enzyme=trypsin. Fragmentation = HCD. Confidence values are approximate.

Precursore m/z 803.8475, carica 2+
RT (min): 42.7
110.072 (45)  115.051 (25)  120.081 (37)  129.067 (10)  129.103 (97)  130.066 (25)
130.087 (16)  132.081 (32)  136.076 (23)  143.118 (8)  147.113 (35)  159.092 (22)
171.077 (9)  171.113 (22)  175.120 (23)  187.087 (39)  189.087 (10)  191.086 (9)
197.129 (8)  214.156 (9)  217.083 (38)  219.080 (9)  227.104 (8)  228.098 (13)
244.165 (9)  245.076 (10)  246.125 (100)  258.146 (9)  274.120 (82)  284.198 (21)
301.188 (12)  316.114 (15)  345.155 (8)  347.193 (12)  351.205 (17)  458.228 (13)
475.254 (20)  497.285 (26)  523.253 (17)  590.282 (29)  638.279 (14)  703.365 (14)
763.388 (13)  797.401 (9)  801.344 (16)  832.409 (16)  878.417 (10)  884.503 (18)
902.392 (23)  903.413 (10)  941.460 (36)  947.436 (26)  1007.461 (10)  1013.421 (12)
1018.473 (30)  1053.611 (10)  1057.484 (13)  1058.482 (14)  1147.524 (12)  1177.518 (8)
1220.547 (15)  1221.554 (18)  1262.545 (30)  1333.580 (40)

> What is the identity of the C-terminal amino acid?
Lysine [K].

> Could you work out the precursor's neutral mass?
The expression (m/z − 1.00728) × 2 evaluates to 1605.680 Da.

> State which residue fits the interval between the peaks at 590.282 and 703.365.
The difference is 113.083, which corresponds to leucine or isoleucine (L/I), residue mass 113.084.

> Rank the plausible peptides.
SWADEADEIDQAEK (99%)

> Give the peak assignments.
y1-H2O at 129.103, y1-NH3 at 130.087, y1 at 147.113, W immonium at 159.092, a2 at 246.125, y2-H2O at 258.146, b2 at 274.120, internal ADE at 316.114, b3 at 345.155, y3 at 347.193, y4-NH3 at 458.228, y4 at 475.254, y5 at 590.282, y6 at 703.365, y7 at 832.409, y8 at 947.436, y9 at 1018.473, y10 at 1147.524, y11 at 1262.545, y12 at 1333.580